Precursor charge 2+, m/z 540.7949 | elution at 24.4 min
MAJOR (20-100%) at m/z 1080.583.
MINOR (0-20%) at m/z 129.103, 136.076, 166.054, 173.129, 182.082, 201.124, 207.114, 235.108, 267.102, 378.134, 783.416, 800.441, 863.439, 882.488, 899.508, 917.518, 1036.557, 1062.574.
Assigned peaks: parent at 1080.583, y7-NH3 at 863.439, Imm-Y at 136.076, a2 at 173.129, b7 at 800.441, b7-NH3 at 783.416, b8 at 899.508, y1 at 182.082, b2 at 201.124, b8-NH3 at 882.488
Leading candidate: TVSRAREVY
Conf.: 90%
PTMs: none
Molecular formula: C46H77N15O15
Bond coverage: 3 of 8
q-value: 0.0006
Protein match: Disks large-associated protein 1 (DLGAP1, O14490)
Protein positions: 284-292
Organism: Homo sapiens
Measured neutral mass: 1079.575 Da

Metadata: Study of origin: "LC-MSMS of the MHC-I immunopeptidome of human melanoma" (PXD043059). The material is from Homo sapiens. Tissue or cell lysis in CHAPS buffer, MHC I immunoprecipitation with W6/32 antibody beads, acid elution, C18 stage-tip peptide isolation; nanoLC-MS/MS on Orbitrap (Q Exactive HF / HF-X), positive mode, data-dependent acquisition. Digestion: none; peptides measured without protease treatment.